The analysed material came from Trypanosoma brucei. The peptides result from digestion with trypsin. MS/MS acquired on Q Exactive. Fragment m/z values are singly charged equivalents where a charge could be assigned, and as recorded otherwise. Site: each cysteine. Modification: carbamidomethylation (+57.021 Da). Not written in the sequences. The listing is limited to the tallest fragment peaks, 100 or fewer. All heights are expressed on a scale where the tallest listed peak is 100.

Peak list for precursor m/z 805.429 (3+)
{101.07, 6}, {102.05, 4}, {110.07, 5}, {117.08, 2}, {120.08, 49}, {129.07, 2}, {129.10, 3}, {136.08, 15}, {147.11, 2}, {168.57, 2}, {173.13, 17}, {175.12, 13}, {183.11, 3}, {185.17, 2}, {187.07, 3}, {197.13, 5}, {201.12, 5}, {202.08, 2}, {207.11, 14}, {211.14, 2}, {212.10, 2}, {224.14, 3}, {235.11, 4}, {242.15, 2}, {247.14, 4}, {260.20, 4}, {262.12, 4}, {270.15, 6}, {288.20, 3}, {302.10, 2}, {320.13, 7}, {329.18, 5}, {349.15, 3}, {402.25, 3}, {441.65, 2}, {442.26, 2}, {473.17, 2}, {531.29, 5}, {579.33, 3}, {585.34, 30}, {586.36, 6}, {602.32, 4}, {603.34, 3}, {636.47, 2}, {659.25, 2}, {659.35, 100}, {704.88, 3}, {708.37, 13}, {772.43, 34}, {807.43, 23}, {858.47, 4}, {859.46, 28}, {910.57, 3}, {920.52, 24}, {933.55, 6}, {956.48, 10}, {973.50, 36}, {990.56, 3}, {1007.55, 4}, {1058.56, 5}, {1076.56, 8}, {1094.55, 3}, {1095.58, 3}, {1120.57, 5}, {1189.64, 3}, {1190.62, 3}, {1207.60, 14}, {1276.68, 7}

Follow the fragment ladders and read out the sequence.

Precursor m/z 805.429, charge 3+, neutral mass 2413.265 Da.

y ions: C-terminus first, starting mass water plus a proton (19.018):
y1 175.12: +156.10 = R
y2 288.20: +113.08 = L/I
y3 402.25: +114.05 = N
y4 531.29: +129.04 = E
y5 602.32: +71.03 = A
y6 659.35: +57.03 = G
y7 772.43: +113.08 = L/I
y8 859.46: +87.03 = S
y9 973.50: +114.04 = N
y10 1120.57: +147.07 = F
y11 1207.60: +87.03 = S
Going from the last y ion to the whole peptide (MH+): 1206.67 = a stretch that the mass alone does not identify

b ions: N-terminus first, starting mass one proton (1.007):
b2 201.12: +200.11 = possibly L/I + S, or T + V
b3 329.18: +128.06 = Q
b4 442.26: +113.08 = L/I
b5 579.33: +137.07 = H
b6 708.37: +129.04 = E
b7 807.43: +99.06 = V
b8 920.52: +113.09 = L/I
b9 1007.55: +87.03 = S

The complement of y 1207.60 lies 200.13 from b 1007.55: possibly L/I + S, or T + V

Combined: {200.11}QLHEVLS{200.13}SFNSLGAENLR. These steps give only the mass of each gap. Leu and Ile weigh the same, so both are written L.

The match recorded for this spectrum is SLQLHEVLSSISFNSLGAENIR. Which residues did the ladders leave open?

SL accounts for the 200.11 gap (calc. 200.116).
SI accounts for the 200.13 gap (calc. 200.116).
The peptide's calculated mass is 2413.260 Da.

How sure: 99%
Ions assigned: y1 (175.12), y2 (288.20), y3 (402.25), y4 (531.29), y5 (602.32), y6 (659.35), y7 (772.43), y8 (859.46), y9 (973.50), y10 (1120.57), y11 (1207.60), b2 (201.12), b3 (329.18), b4 (442.26), b5 (579.33), b6 (708.37), b7 (807.43), b8 (920.52), b9 (1007.55), y9-NH3 (956.48), b2-H2O (183.11), b10-H2O (1076.56), b12-H2O (1276.68), a2 (173.13), int GA (129.07), int NS (202.08), int SF-CO (207.11), int SF (235.11), int LQ (242.15), int FN (262.12), int SFN (349.15), immonium Q (101.07), immonium E (102.05), immonium H (110.07), immonium F (120.08)